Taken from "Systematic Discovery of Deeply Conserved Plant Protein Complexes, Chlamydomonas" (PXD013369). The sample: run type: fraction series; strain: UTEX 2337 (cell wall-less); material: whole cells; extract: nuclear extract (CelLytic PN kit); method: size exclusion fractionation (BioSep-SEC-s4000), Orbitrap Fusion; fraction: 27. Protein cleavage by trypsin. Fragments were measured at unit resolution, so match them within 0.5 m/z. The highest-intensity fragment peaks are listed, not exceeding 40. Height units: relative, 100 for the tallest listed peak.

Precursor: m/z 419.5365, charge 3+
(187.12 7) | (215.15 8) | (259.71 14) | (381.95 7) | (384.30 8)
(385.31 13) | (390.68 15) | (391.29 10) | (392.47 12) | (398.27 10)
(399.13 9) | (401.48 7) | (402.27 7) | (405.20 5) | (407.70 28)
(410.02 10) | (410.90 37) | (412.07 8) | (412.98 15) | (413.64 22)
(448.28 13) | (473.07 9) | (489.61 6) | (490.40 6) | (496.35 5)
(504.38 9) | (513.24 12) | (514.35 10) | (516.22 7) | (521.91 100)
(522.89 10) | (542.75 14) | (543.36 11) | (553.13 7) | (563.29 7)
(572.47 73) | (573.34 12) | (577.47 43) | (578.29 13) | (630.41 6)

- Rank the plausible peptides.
  LTM(ox)DFDTNKR
Confidence: high, 98%

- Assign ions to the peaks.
  259.71 -> y4²⁺; 390.68 -> y6²⁺; 448.28 -> y7²⁺; 521.91 -> y8²⁺; 572.47 -> y9²⁺; 215.15 -> b2; 187.12 -> a2; 413.64 -> precursor-H2O³⁺

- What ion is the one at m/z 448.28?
  The peak at m/z 448.28 belongs to y7²⁺, i.e. the last 7 residues (DFDTNKR), charge 2+.

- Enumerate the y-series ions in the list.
  y4, y6, y7, y8 and y9.

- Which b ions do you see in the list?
  b2.

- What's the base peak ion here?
  The peak at m/z 521.91 is y8²⁺: the last 8 residues (MDFDTNKR), charge 2+.